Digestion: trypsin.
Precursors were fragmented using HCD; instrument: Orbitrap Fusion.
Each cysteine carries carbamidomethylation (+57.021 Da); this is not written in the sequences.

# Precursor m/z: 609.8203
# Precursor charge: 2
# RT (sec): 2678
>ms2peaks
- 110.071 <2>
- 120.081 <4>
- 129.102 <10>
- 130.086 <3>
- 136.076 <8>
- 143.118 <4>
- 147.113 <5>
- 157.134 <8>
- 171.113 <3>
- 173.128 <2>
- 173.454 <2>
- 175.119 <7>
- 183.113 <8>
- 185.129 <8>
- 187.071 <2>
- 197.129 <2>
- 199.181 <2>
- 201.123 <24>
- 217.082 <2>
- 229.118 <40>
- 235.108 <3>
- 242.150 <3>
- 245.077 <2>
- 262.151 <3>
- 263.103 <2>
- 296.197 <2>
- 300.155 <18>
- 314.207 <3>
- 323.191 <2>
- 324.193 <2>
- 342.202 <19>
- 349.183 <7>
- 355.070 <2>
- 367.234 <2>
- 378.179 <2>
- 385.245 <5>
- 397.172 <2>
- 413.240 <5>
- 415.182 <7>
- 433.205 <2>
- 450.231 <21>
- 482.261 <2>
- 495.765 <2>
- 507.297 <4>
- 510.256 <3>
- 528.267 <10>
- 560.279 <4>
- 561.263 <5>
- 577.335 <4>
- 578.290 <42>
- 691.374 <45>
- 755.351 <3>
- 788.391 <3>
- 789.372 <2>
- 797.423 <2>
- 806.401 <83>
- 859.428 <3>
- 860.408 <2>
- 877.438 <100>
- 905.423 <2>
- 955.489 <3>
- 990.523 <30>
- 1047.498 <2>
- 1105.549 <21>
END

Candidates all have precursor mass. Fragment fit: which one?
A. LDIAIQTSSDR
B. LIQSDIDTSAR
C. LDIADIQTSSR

Result: C, LDIADIQTSSR.

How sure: 99%
Peak annotations: 157.134 IA-CO internal | 175.119 y1 | 185.129 IA internal | 187.071 AD internal | 201.123 a2 | 229.118 b2 | 242.150 IQ internal | 262.151 y2 | 300.155 DIA internal | 314.207 a3 | 324.193 b3-H2O | 342.202 b3 | 349.183 y3 | 385.245 a4 | 413.240 b4 | 415.182 DIAD internal | 433.205 y4-NH3 | 450.231 y4 | 495.765 y9++ | 510.256 b5-H2O | 528.267 b5 | 560.279 y5-H2O | 561.263 y5-NH3 | 578.290 y5 | 691.374 y6 | 788.391 y7-H2O | 789.372 y7-NH3 | 806.401 y7 | 859.428 y8-H2O | 860.408 y8-NH3 | 877.438 y8 | 990.523 y9 | 1105.549 y10